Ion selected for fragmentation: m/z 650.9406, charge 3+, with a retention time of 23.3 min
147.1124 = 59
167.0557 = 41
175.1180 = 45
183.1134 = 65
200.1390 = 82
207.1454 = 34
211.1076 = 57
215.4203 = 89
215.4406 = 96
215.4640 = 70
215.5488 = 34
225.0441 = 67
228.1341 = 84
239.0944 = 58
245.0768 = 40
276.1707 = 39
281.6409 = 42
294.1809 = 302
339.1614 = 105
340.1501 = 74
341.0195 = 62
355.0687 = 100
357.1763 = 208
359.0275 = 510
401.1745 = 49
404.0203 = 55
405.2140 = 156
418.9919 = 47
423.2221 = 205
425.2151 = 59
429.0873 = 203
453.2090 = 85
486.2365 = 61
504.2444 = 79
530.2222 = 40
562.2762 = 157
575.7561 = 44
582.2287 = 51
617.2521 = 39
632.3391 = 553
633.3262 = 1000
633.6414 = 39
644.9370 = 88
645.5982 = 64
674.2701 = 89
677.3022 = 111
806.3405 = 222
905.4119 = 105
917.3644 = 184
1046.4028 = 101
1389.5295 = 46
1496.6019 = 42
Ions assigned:
175.1180: y1 +R
425.2151: y3 +YS
562.2762: y4 +H
281.6409: y4(2+)
677.3022: y5 +D
806.3405: y6 +E
905.4119: y7 +V
453.2090: y7(2+)
401.1745: b3 +RED
530.2222: b4 +E
617.2521: b5 +S
674.2701: b6 +G
917.3644: b8 +QD
1046.4028: b9 +E
1389.5295: b12 +VED
644.9370: prec-H2O(3+)
Potential peptides:
1. REDESGQDEVEDHYSR, firm
Calculated monoisotopic mass: 1949.7987 Da; Mass error: +0.6 ppm; Explained intensity: 23%; Bonds covered: 11 of 15; Species: Saccharomyces cerevisiae; Residues whose order the peaks leave open: R1-D3, Q7-D8, Y14-S15

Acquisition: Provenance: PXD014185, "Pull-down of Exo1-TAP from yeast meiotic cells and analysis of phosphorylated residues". The sample was sourced from Saccharomyces cerevisiae. Study of how the Cdc5 kinase phosphorylates the nuclease Exo1 during meiotic recombination in budding yeast. TAP-tagged Exo1 was pulled down from synchronous ndt80-deleted meiotic cells after induction of CDC5, and the gel band was analysed to map phosphorylated residues. Experimental condition: strain: VBD2070; material: meiotic cells; genotype: ndt80 deletion, Exo1-TAP, inducible CDC5; treatment: CDC5 induction; time: 8 h 15 min in meiosis (1 h 15 min after CDC5 induction); medium: sporulation medium; extract: Exo1-TAP pull-down, excised gel band. Proteolysis: trypsin. The measurements used Q Exactive HF-X as the mass spectrometer and HCD for fragmentation.